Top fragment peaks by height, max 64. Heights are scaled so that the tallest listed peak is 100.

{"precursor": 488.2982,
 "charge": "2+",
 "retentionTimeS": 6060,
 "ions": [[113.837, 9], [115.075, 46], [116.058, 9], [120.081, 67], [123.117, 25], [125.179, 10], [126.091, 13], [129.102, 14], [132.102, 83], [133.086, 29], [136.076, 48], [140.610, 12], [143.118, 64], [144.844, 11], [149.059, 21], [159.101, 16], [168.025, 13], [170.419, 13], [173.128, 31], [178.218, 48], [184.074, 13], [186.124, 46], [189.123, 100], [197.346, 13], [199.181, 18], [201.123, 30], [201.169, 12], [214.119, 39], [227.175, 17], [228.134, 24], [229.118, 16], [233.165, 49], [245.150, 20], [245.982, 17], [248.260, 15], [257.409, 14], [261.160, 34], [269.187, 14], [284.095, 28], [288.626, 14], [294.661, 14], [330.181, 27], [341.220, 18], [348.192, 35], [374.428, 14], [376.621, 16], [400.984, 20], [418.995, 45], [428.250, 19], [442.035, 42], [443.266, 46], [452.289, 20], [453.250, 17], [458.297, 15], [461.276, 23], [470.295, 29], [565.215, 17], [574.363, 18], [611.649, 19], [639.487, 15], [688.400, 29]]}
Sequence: FLSLINVGL
Confidence: near certain, 99%
Calculated monoisotopic mass: 974.5801 Da | Protein match: Acidic leucine-rich nuclear phosphoprotein 32 family member B (ANP32B, Q92688) | Position in protein: 46-54 | Organism: Homo sapiens | Observed mass: 974.582 Da
Fragment annotation: 189.123: y2 | 132.102: y1 | 120.081: immonium F | 233.165: a2 | 443.266: b4-H2O | 348.192: b3 | 261.160: b2 | 688.400: b6 | 330.181: b3-H2O | 461.276: b4 | 428.250: internal SLIN | 574.363: b5 | 341.220: internal LIN

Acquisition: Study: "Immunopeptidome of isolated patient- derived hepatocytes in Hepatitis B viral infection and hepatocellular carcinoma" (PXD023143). Organism of origin: Homo sapiens. Conditions of this sample: extract: HLA-I bound peptides (immunoprecipitation). Measurement was carried out with no protease digestion. The fragmentation method was HCD, and the measurements were made on Orbitrap Fusion Lumos.